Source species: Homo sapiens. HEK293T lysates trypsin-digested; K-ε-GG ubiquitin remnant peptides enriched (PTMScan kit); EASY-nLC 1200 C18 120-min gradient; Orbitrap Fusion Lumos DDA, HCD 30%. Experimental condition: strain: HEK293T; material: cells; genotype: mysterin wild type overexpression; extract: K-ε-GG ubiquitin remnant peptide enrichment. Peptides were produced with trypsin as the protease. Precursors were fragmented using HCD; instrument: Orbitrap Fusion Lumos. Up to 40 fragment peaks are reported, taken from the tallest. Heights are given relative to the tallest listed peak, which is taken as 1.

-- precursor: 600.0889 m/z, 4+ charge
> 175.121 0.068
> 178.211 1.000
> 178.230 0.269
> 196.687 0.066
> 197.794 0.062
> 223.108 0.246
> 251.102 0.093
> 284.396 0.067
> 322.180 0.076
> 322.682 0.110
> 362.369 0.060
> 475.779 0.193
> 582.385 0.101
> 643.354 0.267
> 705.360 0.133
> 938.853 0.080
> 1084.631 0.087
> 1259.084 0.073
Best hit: SYLLVYYPHIVVPPLPEK(gg)R [0.60]
Measured neutral mass: 2396.326 Da
Annotated peaks: 175.121 (y1) | 643.354 (y4) | 322.180 (y4^2) | 475.779 (y7^2) | 251.102 (b2) | 223.108 (a2)